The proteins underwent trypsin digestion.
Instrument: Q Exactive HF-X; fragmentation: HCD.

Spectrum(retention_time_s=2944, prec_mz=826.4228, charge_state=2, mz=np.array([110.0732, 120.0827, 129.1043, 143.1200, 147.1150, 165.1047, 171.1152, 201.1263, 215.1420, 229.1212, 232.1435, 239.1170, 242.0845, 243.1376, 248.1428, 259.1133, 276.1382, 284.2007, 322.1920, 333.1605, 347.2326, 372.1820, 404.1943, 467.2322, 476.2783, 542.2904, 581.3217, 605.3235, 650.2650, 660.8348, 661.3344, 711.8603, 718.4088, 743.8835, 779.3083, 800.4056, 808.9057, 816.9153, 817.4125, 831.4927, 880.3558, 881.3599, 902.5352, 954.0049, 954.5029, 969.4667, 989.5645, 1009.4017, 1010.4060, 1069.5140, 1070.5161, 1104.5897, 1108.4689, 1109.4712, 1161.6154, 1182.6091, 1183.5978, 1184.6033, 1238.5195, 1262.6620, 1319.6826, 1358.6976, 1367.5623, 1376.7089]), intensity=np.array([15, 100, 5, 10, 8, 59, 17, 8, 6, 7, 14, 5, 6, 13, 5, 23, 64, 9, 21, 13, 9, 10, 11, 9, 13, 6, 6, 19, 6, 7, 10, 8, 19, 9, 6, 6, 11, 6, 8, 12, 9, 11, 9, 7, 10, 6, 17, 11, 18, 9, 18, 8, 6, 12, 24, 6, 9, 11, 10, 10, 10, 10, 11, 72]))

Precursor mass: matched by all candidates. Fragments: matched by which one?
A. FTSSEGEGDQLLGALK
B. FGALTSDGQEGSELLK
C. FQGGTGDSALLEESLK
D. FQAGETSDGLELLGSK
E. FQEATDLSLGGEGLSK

C = FQGGTGDSALLEESLK.

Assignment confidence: 99%
Fragment ions:
mz,ion
120.08,imm F
1376.71,y14
276.14,b2
1161.62,y11
259.11,b2-17
718.41,y6
605.32,y5
989.56,y9
243.14,internal LE
476.28,y4
333.16,b3
831.49,y7
372.18,internal LEE
1358.70,y14-18
1262.66,y12
1319.68,y13
743.88,y15-18(2+)
902.54,y8
347.23,y3
147.12,y1
817.41,precursor-18(2+)
201.13,internal SL
1104.59,y10
215.14,internal LE-28
129.10,y1-18
248.14,a2